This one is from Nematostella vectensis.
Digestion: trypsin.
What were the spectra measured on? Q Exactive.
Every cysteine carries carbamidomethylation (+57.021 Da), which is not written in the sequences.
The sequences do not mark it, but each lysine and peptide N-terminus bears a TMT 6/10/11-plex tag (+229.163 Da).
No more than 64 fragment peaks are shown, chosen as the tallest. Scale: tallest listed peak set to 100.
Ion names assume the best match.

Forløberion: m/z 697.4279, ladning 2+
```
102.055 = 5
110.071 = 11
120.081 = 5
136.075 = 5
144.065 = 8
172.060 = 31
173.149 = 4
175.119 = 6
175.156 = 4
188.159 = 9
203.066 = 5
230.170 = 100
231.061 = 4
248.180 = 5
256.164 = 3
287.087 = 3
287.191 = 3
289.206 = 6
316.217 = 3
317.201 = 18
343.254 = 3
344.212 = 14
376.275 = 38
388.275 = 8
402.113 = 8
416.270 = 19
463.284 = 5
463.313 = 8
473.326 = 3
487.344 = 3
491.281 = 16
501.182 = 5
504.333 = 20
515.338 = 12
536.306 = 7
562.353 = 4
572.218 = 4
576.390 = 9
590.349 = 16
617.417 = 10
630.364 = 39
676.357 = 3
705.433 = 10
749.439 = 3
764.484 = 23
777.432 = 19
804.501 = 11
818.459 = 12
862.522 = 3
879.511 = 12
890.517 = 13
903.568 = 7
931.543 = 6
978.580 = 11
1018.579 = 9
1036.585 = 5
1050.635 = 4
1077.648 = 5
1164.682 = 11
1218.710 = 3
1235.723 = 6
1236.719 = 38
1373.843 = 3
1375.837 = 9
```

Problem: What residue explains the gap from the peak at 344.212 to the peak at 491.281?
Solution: For a gap of 147.069, the match is phenylalanine (F), with residue mass 147.068.

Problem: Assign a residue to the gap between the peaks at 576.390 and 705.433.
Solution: They sit 129.043 apart, and that matches glutamate (E) (residue mass 129.043).

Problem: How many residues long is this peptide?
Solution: Residues: 8.

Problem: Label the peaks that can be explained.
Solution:
- tag ion, 230.170
- y1, 376.275
- b3, 590.349
- b2, 491.281
- b1, 344.212
- b5, 818.459
- y5, 804.501
- y4, 705.433
- y3, 576.390
- b7, 1018.579
- y6, 903.568
- b6, 931.543
- F immonium, 120.081
- E immonium, 102.055
- a2, 463.284
- a3, 562.353
- y7, 1050.635
- a1, 316.217

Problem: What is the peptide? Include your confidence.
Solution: NFVVELSK (almost certain, 99%)